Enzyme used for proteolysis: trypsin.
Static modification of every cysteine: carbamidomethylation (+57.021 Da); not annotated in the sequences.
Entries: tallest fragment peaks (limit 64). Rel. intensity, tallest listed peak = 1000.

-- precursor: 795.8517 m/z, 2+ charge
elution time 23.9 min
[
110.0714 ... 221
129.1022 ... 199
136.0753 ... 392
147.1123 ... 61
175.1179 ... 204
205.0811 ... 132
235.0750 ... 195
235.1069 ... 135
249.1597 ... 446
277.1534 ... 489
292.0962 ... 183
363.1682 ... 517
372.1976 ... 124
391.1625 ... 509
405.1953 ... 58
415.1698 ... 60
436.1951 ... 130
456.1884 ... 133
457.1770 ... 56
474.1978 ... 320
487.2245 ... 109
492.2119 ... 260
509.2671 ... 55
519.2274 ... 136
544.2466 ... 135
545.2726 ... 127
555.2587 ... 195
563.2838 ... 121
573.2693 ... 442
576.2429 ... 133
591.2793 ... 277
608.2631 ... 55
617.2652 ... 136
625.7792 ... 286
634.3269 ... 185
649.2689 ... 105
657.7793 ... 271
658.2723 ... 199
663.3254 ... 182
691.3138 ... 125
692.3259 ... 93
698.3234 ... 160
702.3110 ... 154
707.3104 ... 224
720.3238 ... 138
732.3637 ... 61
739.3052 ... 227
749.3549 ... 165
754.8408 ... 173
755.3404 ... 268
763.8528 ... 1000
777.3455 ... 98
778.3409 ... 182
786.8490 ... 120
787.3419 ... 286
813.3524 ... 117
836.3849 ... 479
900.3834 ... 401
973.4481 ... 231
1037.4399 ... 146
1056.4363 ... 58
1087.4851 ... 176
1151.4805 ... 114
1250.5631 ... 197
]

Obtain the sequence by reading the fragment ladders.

Precursor at m/z 795.8517 and 2+, hence neutral mass 1589.689 Da.

Take water plus a proton (19.018) as the start and read the y series from the C-terminus:
y1 175.1179: +156.1001 = R
y 436.1951: +261.0772 = possibly C(+57.02) + T, or M(+15.99) + N (order not shown)
y 698.3234: +262.1283 = possibly V + Y (order not shown)
y 813.3524: +115.0290 = D
y 900.3834: +87.0310 = S
y 1037.4399: +137.0565 = H
y 1151.4805: +114.0406 = N
Beyond the last y ion, up to the whole peptide (MH+): 439.22 = residues not identified by this step

b series from the N-terminal end, starting value H+ (1.007):
b2 277.1534: +276.1461 = possibly L/I + Y (order not shown)
b 691.3138: +414.1604 = residues not identified by this step
b 778.3409: +87.0271 = S
b 1056.4363: +278.0954 = possibly D + Y, or F + M, or M + M(+15.99) (order not shown)

Between the cleavages of b 277.1534 and y 1151.4805, by the precursor mass: 163.07 = Y
Between the cleavages of b 1056.4363 and y 698.3234, by the precursor mass: 163.06 = Y
Between the cleavages of b 1056.4363 and y 436.1951, by the precursor mass: 99.07 = V

So far the sequence reads (276.1461 Da)YNHSDYV(261.0772 Da)R, with masses in place of the unread parts.

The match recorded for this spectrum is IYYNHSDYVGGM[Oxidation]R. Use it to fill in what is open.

- IY: calculated 276.147, observed 276.1461
- GGM[Oxidation]: calculated 261.078, observed 261.0772
The whole peptide comes to 1589.693 Da, against 1589.689 measured.

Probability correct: 0.99
Peak annotations: 110.0714 is H immonium | 136.0753 is Y immonium | 175.1179 is y1 | 249.1597 is a2 | 277.1534 is b2 | 372.1976 is y4-CH4SO | 415.1698 is internal YNH | 436.1951 is y4 | 487.2245 is y9-CH4SO^2 | 519.2274 is y9^2 | 544.2466 is y10-CH4SO^2 | 576.2429 is y10^2 | 625.7792 is y11-CH4SO^2 | 634.3269 is y6-CH4SO | 649.2689 is y11-NH3^2 | 657.7793 is y11^2 | 663.3254 is a5 | 691.3138 is b5 | 698.3234 is y6 | 707.3104 is y12-CH4SO^2 | 739.3052 is y12^2 | 749.3549 is y7-CH4SO | 763.8528 is p-CH4SO^2 | 778.3409 is b6 | 786.8490 is p-H2O^2 | 787.3419 is p-NH3^2 | 813.3524 is y7 | 836.3849 is y8-CH4SO | 900.3834 is y8 | 973.4481 is y9-CH4SO | 1037.4399 is y9 | 1056.4363 is b8 | 1087.4851 is y10-CH4SO | 1151.4805 is y10